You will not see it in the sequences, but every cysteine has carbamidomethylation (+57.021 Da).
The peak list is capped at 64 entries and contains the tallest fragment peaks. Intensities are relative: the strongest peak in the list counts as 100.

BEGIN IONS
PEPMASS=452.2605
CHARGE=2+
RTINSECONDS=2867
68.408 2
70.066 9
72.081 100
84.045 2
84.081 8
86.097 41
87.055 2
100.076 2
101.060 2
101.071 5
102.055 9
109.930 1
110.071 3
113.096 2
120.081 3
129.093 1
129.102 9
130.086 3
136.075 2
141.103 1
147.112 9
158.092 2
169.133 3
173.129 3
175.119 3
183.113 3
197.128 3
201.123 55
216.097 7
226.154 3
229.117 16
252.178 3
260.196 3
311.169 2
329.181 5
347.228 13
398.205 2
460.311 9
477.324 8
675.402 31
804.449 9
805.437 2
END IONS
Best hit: VESQLSLK
Probability correct: 0.99
Modifications: none; Precursor mass error: -0.9 ppm; Explained intensity: 84%; Bond coverage: 6 of 7; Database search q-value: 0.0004; Source protein: Serpin domain-containing protein (CHLRE_16g679550v5, A0A2K3CV60); Protein positions: 288-295; Organism: Chlamydomonas reinhardtii; Residues the ladder does not order: S3-Q4
Peak annotations:
72.08	V immonium
84.05	E-H2O immonium
84.08	K-NH3 immonium
86.10	L/I immonium
101.07	Q immonium
102.06	E immonium
129.10	y1-H2O
130.09	y1-NH3
147.11	y1
201.12	a2
216.10	internal-SQ
229.12	b2
260.20	y2
311.17	internal-SQL-H2O
329.18	internal-SQL
347.23	y3
460.31	y4
675.40	y6
804.45	y7

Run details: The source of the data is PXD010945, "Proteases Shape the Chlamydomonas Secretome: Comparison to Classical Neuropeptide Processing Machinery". The sample derives from Chlamydomonas reinhardtii. The protease here was trypsin. Recorded on Orbitrap Fusion.